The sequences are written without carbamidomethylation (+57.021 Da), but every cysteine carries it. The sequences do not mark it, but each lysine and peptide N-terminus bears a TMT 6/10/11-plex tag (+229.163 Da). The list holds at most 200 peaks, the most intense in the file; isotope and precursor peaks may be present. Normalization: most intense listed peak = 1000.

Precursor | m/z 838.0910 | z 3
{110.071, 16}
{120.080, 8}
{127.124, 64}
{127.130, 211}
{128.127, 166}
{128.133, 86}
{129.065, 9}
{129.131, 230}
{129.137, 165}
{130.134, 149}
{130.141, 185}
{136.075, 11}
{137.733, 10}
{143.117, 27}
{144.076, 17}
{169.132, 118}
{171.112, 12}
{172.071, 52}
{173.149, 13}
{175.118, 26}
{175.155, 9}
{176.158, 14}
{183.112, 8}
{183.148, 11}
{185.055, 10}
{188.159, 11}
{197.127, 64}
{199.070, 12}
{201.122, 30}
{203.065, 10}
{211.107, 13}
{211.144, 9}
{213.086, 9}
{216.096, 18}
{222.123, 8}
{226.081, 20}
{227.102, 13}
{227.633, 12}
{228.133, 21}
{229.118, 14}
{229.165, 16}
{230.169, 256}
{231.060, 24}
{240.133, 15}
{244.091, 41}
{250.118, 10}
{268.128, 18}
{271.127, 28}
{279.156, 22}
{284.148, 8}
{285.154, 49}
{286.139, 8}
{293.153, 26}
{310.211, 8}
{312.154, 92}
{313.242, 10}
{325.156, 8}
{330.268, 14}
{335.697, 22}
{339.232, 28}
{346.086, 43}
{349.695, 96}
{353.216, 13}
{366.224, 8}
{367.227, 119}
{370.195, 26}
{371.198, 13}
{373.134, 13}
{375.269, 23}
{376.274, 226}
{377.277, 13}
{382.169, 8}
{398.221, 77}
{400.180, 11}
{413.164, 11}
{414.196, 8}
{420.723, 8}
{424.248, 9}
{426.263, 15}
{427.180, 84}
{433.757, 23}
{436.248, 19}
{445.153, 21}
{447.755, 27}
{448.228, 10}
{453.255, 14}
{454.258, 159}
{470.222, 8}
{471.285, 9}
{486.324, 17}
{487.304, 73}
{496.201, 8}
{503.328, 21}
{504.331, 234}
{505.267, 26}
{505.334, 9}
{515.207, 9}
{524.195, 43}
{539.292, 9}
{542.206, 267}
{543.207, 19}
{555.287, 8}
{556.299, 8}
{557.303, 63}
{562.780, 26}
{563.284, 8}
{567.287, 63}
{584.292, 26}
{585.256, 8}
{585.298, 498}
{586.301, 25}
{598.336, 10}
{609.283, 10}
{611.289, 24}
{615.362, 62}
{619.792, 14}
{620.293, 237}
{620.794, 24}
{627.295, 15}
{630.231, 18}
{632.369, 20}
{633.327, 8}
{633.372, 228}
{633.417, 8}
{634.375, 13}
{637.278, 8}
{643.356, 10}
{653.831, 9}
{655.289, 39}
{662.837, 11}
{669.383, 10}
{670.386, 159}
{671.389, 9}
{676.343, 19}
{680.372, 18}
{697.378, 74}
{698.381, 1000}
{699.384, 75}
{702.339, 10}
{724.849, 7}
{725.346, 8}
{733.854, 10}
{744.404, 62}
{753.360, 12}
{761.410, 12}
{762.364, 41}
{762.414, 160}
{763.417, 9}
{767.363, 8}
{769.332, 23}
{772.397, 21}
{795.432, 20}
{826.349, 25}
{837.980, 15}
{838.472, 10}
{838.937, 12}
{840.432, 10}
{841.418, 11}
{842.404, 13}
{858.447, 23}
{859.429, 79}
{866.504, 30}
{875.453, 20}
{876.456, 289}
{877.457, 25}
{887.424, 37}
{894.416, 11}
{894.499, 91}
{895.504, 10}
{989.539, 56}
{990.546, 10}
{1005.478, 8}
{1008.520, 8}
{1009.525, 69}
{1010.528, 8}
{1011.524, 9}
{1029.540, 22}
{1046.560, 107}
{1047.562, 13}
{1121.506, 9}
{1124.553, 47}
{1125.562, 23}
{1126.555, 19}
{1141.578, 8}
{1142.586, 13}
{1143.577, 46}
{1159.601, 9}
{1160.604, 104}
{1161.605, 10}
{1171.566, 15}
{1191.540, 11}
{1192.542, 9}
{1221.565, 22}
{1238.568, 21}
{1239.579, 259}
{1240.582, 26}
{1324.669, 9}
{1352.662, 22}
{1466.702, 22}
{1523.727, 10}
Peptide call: HSMLPVDDDINGLNEEQK
Match probability: 99%
Other contenders: none close
Matched intensity: 86%
Backbone bonds with an ion: 17 of 17
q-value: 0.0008
Cleavage: one end was not made by the enzyme
Order not fixed by the main ion series: none
What each peak is: y1 +K at 376.274, y2 +Q at 504.331, y3 +E at 633.372, y4 +E at 762.414, y5 +N at 876.456, y6 +L at 989.539, y7 +G at 1046.560, y8 +N at 1160.604, b1 +H at 367.227, b2 +S at 454.258, b2++ at 227.633, b3 +M at 585.298, b3++ at 293.153, b4 +L at 698.381, b4++ at 349.695, b5 +P at 795.432, b5++ at 398.221, b6 +V at 894.499, b6++ at 447.755, b7 +D at 1009.525, b7++ at 505.267, b8 +D at 1124.553, b8++ at 562.780, b9 +D at 1239.579, b9++ at 620.293, b10 +I at 1352.662, b11 +N at 1466.702, b11++ at 733.854, b12 +G at 1523.727, b12++ at 762.364, y2-H2O at 486.324, y2-NH3 at 487.304, y3-H2O at 615.362, y4-H2O at 744.404, y5-H2O at 858.447, y7-NH3 at 1029.540, y8-H2O at 1142.586, y8-NH3 at 1143.577, b2-H2O at 436.248, b3-H2O at 567.287, b3-H2O++ at 284.148, b4-H2O at 680.372, b9-H2O at 1221.565, b9-H2O++ at 611.289, b11-H2O++ at 724.849, b11-NH3++ at 725.346, b12-H2O++ at 753.360, a1 at 339.232, a2 at 426.263, a3 at 557.303, a4 at 670.386, a6 at 866.504, a10 at 1324.669, internal GL-CO at 143.117, internal NG-CO at 144.076, internal PV-CO at 169.132, internal GL at 171.112, internal NG at 172.071, internal LP-CO at 183.148, internal PV at 197.127, internal DI-CO at 201.122, internal DD-CO at 203.065, internal LP at 211.144, internal NE-CO at 216.096, internal NE-H2O at 226.081, internal IN at 228.133, internal DI at 229.118, internal DD at 231.060, internal NE at 244.091, internal ING at 285.154, internal LPV at 310.211, internal PVD at 312.154, internal DDD at 346.086, internal NEE at 373.134, internal DING at 400.180, internal GLNE at 414.196, internal PVDD at 427.180, internal VDDD at 445.153, internal PVDDD at 542.206, internal PVDDDI at 655.289, immonium H at 110.071, intact tag at 230.169, reporter at 127.124, reporter at 127.130, reporter at 128.127, reporter at 128.133, reporter at 129.131, reporter at 129.137, reporter at 130.134, reporter at 130.141, y1 iso1 at 377.277, y2 iso1 at 505.334, internal PVDDD iso1 at 543.207, b8++ iso1 at 563.284, b3 iso1 at 586.301, b9++ iso1 at 620.794, y3 iso1 at 634.375, a4 iso1 at 671.389, b4 iso1 at 699.384, y4 iso1 at 763.417, y5 iso1 at 877.457, b6 iso1 at 895.504, y6 iso1 at 990.546, b7 iso1 at 1010.528, b7 iso2 at 1011.524, y7 iso1 at 1047.562, b8 iso1 at 1125.562, y8 iso1 at 1161.605, b9 iso1 at 1240.582

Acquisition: Proteolysis was carried out with trypsin. The fragmentation method was HCD.